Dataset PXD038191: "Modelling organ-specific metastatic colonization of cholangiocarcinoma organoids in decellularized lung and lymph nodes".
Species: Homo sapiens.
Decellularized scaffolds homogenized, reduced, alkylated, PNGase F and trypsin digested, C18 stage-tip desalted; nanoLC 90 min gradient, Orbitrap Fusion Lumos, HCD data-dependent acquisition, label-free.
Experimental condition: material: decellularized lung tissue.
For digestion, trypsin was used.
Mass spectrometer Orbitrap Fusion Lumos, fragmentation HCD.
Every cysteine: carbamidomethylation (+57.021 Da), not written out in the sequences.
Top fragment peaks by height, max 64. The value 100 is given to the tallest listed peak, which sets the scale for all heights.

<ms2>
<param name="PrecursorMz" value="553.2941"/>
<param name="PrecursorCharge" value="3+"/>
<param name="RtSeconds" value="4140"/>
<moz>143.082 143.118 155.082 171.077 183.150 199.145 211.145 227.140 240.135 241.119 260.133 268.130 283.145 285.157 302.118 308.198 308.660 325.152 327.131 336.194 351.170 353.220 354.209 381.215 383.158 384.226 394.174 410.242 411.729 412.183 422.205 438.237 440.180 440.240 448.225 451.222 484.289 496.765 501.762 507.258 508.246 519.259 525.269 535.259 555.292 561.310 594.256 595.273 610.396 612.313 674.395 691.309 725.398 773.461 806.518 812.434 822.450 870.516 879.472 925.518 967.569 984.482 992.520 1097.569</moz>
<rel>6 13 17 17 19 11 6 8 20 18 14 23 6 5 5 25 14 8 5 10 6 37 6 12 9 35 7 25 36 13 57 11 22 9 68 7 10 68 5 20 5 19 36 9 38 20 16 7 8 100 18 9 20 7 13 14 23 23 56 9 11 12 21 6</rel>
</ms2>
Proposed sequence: GDPGPP[+15.9949]GPPPVILPGM[+15.9949]K
How sure: 30%
Also possible: GDPGPP[+15.9949]GPPPVILP[+15.9949]GMK (15%); GDP[+15.9949]GPPGPPPVILPGM[+15.9949]K (10%); GDPGP[+15.9949]PGPPPVILPGM[+15.9949]K (5%)
These differ only in where the modification sits.
Neutral mass: 1656.860 Da
Peak assignments (best match): 351.170 is y_3 +GM[+15.9949]K | 448.225 is y_4 +P | 561.310 is y_5 +L | 674.395 is y_6 +I | 773.461 is y_7 +V | 870.516 is y_8 +P | 967.569 is y_9 +P | 484.289 is y_9++ | 327.131 is b_4 | 594.256 is b_7 +PP[+15.9949]G | 691.309 is b_8 +P | 984.482 is b_11 +PPV | 1097.569 is b_12 +I | 384.226 is y_4-CH4SO | 610.396 is y_6-CH4SO | 806.518 is y_8-CH4SO